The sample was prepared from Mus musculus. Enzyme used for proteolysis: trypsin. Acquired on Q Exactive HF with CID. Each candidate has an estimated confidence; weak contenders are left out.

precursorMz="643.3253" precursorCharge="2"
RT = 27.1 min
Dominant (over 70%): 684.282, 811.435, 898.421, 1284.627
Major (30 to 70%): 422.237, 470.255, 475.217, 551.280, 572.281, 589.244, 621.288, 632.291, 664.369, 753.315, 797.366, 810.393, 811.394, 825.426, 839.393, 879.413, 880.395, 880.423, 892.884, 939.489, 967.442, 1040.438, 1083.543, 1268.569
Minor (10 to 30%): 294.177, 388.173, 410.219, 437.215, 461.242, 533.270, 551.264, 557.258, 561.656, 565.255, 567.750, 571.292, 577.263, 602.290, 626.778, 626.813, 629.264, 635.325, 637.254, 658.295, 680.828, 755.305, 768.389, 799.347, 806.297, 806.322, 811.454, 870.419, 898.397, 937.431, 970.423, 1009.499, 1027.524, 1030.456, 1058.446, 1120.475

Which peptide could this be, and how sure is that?
TTGSQFLEQFK
Confidence: 0.99

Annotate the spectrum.
294.18 (y2); 422.24 (y3); 551.28 (y4); 664.37 (y5); 811.44 (y6); 939.49 (y7); 470.26 (y7^2+); 1083.54 (y9); 475.22 (b5); 533.27 (y4-H2O); 461.24 (y7-H2O^2+); 1009.50 (y8-NH3)